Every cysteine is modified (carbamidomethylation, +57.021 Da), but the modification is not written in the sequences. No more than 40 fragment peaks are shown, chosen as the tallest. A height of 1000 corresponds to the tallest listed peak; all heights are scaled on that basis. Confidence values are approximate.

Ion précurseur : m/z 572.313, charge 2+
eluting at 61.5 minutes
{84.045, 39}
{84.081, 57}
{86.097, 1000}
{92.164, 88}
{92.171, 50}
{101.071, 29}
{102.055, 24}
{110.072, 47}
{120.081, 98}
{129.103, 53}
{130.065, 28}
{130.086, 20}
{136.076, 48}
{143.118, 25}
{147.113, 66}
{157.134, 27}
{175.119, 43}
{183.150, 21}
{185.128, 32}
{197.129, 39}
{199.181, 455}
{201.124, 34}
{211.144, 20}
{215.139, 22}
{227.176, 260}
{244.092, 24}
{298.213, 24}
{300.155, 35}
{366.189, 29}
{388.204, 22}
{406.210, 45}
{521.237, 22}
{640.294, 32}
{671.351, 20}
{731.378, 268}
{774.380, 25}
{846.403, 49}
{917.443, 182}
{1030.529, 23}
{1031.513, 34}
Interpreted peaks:
m/z 147.113: y1
m/z 406.210: y3
m/z 521.237: y4
m/z 731.378: y6
m/z 366.189: y6^2
m/z 846.403: y7
m/z 917.443: y8
m/z 1030.529: y9
m/z 227.176: b2
m/z 298.213: b3
m/z 129.103: y1-H2O
m/z 130.086: y1-NH3
m/z 388.204: y3-H2O
m/z 199.181: a2
m/z 157.134: int(LA-CO)
m/z 183.150: int(PL-CO)
m/z 185.128: int(LA)
m/z 211.144: int(PL)
m/z 244.092: int(DQ)
m/z 300.155: int(LAD)
m/z 84.045: immonium Q-NH3
m/z 84.081: immonium K-NH3
m/z 86.097: immonium L/I
m/z 101.071: immonium Q
Peptide candidates: {"ILADPLDQMK": "99%"}
Mods: none
Chemical formula: C50H86N12O16S
Monoisotopic mass: 1142.6005 Da
Cleavages seen: 7 of 9
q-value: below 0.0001
Protein's organism: Mus musculus
Order not fixed by the main ion series: P5-L6, Q8-M9

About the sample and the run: Organism(s): Mus musculus. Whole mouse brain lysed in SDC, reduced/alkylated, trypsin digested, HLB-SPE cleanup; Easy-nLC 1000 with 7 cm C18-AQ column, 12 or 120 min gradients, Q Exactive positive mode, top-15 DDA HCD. The sample: material: brain tryptic digest; dose: 100 ng peptide injected. Digest: trypsin. Acquired on Q Exactive with HCD.